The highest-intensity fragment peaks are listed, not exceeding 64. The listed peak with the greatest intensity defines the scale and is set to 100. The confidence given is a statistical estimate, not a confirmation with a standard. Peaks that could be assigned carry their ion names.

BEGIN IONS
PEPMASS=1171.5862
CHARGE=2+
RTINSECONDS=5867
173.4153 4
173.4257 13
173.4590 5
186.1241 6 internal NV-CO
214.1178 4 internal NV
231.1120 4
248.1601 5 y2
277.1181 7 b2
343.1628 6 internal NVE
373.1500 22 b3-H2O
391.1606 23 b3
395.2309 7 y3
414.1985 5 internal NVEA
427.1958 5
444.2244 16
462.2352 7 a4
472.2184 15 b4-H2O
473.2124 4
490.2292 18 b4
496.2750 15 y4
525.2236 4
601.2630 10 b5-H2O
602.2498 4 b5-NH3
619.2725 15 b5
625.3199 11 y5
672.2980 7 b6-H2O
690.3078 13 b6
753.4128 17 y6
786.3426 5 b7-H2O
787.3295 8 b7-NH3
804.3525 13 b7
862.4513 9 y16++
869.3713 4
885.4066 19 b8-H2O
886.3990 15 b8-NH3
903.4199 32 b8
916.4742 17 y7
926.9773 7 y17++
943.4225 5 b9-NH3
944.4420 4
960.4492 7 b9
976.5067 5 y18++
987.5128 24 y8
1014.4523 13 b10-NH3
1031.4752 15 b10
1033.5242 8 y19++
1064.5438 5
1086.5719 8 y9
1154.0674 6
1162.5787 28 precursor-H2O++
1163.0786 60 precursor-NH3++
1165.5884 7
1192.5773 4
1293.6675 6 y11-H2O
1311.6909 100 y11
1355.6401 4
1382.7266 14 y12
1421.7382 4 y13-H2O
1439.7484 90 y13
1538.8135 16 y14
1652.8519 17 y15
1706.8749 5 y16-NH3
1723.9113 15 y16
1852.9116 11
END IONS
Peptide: EFNVEANVGAPQVAYKETFTK
ID confidence: 99%
Modified residues: none | Precursor error: -0.5 ppm | Intensity explained: 89% | Backbone bonds with an ion: 17 of 20 | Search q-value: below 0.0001 | Precursor neutral mass: 2341.158 Da

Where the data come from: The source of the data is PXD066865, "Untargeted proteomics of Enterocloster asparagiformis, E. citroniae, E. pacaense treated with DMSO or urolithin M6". Experimental condition: material: cell lysate; treatment: vehicle (DMSO); time: 4 h. Digestion of the proteins employed trypsin. Mass spectrometer used: Orbitrap Fusion.